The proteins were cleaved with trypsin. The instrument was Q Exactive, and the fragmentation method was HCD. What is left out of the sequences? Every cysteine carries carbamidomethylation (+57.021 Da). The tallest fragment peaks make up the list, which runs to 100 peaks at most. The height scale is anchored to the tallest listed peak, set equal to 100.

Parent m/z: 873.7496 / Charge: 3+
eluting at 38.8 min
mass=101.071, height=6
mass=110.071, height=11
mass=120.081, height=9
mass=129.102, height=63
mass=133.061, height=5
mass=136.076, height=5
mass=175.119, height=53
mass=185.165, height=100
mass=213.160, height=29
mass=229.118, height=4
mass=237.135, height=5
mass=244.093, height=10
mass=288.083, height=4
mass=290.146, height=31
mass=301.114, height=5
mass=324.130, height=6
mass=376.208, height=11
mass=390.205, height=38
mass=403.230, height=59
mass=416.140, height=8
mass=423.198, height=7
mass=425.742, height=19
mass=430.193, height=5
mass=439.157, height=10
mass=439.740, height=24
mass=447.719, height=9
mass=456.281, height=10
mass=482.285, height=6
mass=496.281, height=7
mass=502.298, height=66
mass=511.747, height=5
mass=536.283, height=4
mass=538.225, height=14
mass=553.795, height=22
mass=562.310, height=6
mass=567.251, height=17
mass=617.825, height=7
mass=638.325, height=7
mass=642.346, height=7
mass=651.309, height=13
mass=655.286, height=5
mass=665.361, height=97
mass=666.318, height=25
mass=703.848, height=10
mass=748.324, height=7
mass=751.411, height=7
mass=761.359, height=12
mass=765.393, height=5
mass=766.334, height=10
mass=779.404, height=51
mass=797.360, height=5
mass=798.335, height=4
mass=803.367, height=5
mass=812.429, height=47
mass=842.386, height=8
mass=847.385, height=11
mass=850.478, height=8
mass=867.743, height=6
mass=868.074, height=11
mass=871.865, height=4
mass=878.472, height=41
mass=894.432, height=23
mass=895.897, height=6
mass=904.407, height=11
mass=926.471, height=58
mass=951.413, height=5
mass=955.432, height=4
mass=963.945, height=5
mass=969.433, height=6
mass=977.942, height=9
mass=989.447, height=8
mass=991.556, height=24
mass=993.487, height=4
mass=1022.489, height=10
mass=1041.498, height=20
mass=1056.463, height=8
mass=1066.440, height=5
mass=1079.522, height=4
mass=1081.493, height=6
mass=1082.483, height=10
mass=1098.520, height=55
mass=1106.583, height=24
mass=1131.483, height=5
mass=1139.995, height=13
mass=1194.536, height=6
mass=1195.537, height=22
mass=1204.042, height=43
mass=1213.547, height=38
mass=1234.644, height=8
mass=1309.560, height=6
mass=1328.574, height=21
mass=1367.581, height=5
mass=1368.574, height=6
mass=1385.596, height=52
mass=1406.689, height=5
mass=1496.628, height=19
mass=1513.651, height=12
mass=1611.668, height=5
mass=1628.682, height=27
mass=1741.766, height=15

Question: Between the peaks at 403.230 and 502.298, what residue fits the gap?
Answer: The match is valine (V): gap 99.068, residue mass 99.068.

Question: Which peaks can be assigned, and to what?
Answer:
- y1 +R, 175.119
- y2 +D, 290.146
- y3 +I, 403.230
- y4 +V, 502.298
- y5 +Y, 665.361
- y6 +F, 812.429
- y7 +N, 926.471
- y8 +D, 1041.498
- y9 +G, 1098.520
- y10 +D, 1213.547
- y11 +D, 1328.574
- y12 +G, 1385.596
- y13 +Q, 1513.651
- y14 +D, 1628.682
- y15 +I, 1741.766
- y17^2 +HV, 989.447
- y19^2 +GE, 1082.483
- y20^2 +D, 1139.995
- y21^2 +K, 1204.042
- b2 +LV, 213.160
- b4 +KD, 456.281
- b6 +GE, 642.346
- b7 +H, 779.404
- b7^2, 390.205
- b8 +V, 878.472
- b8^2, 439.740
- b9 +I, 991.556
- b9^2, 496.281
- b10 +D, 1106.583
- b10^2, 553.795
- b11 +Q, 1234.644
- b11^2, 617.825
- b13 +GD, 1406.689
- b13^2, 703.848
- b14^2 +D, 761.359
- b16^2 +GD, 847.385
- b17^2 +N, 904.407
- b18^2 +F, 977.942
- y9-NH3, 1081.493
- y10-H2O, 1195.537
- y12-H2O, 1367.581
- y12-NH3, 1368.574
- y13-NH3, 1496.628
- y13-H2O^2, 748.324
- y20-NH3^2, 1131.483
- b17-NH3^2, 895.897
- b18-NH3^2, 969.433
- a2, 185.165
- a7, 751.411
- a8, 850.478
- precursor-H2O^3, 867.743
- precursor-NH3^3, 868.074
- int ID, 229.118
- int HV, 237.135
- int DQ, 244.093
- int GDD, 288.083
- int DQG, 301.114
- int GEH, 324.130
- int DQGD, 416.140
- int GEHV, 423.198
- int KDGE, 430.193
- int DGEH, 439.157
- Q immonium, 101.071
- H immonium, 110.071
- F immonium, 120.081
- Y immonium, 136.076

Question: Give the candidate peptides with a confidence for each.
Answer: LVKDGEHVIDQGDDGDNFYVIDR - 99%

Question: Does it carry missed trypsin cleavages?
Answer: 1 in total, after K3.